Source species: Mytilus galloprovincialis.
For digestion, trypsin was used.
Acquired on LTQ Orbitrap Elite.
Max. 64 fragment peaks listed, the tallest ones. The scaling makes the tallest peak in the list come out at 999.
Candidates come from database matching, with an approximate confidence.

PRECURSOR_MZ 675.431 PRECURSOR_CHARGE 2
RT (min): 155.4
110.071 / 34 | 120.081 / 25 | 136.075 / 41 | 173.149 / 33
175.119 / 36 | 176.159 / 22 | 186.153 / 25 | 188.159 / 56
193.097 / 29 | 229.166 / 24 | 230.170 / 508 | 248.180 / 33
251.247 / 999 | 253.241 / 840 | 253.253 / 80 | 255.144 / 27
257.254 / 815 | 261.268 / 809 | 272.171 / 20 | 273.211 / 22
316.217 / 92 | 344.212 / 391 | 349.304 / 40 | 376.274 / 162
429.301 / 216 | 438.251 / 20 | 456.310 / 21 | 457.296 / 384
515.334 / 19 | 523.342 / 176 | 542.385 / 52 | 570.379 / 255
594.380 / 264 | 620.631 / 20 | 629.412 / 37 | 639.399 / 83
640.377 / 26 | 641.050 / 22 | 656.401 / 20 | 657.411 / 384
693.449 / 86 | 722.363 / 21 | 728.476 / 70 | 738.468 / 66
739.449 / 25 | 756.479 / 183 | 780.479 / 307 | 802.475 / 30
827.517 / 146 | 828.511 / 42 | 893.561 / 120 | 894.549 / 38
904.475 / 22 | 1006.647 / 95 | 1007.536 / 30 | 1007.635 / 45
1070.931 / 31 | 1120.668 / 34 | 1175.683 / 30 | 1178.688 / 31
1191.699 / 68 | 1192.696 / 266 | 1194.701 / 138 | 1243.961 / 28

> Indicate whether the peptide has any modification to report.
Yes. Mods: a TMT 6/10/11-plex tag on the N-terminus and a TMT 6/10/11-plex tag on K8.

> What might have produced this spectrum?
{"(+229.16)-NLLSVAFK(+229.16)": "99%"}

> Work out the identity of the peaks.
  376.274 y1
  523.342 y2
  594.380 y3
  693.449 y4
  780.479 y5
  893.561 y6
  1006.647 y7
  344.212 b1
  457.296 b2
  570.379 b3
  657.411 b4
  756.479 b5
  827.517 b6
  639.399 b4-H2O
  738.468 b5-H2O
  739.449 b5-NH3
  316.217 a1
  429.301 a2
  542.385 a3
  629.412 a4
  120.081 Imm-F
  230.170 whole tag

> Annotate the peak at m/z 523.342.
The identity of the m/z 523.342 peak is y2: the last 2 residues (FK), charge 1+.